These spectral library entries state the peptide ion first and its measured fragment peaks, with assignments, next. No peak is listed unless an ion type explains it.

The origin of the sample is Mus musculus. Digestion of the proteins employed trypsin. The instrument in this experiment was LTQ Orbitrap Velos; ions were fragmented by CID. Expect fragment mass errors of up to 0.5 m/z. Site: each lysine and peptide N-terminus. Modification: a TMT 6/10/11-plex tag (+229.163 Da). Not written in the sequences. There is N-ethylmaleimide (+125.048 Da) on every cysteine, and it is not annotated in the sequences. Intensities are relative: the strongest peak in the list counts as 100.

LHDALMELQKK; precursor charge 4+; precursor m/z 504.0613
240.69	4.40 (b(2)^2+)
298.30	24.38 (b(3)^2+)
333.84	68.46 (b(4)^2+)
367.37	24.19 (y(2)^2+)
376.36	37.35 (y(1))
390.41	59.77 (b(5)^2+)
412.49	11.61 (y(6)^3+)
431.33	37.16 (y(3)^2+)
455.96	17.83 (b(6)^2+)
480.29	4.68 (b(2))
520.48	43.31 (b(7)^2+)
546.90	23.88 (b(10)^3+)
552.36	54.69 (y(5)^2+)
577.04	19.42 (b(8)^2+)
595.37	3.13 (b(3))
618.12	100.00 (y(6)^2+)
641.08	7.04 (b(9)^2+)
666.32	13.55 (b(4))
667.33	4.65 (b(4) 13C)
674.36	17.05 (y(7)^2+)
710.14	8.27 (y(8)^2+)
779.41	12.51 (b(5))
780.40	4.80 (b(5) 13C)
Certainty: 0.99

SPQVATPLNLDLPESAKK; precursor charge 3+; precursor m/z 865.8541
317.28	6.55 (b(1))
446.47	13.96 (y(4)^2+)
542.28	6.05 (b(3))
559.51	45.87 (y(6)^2+)
616.13	100.00 (y(7)^2+)
625.97	5.33 (b(10)^2+)
641.35	11.61 (b(4))
673.58	7.89 (y(8)^2+)
712.39	17.14 (b(5))
713.41	6.81 (b(5) 13C)
760.82	7.62 (y(17)^3+)
787.10	7.45 (y(10)^2+)
813.45	35.99 (b(6))
891.85	22.01 (y(12)^2+)
942.76	17.49 (y(13)^2+)
978.39	20.36 (y(14)^2+)
1027.86	6.06 (y(15)^2+)
1117.63	42.70 (y(6))
1118.60	33.40 (y(6) 13C)
1140.45	49.10 (y(17)^2+)
1212.61	5.33 (y(7)-H2O)
1230.74	6.43 (y(7))
1365.67	25.15 (b(11))
1366.69	24.88 (b(11) 13C)
1478.71	8.46 (b(12))
1479.70	8.68 (b(12) 13C)
Certainty: 0.99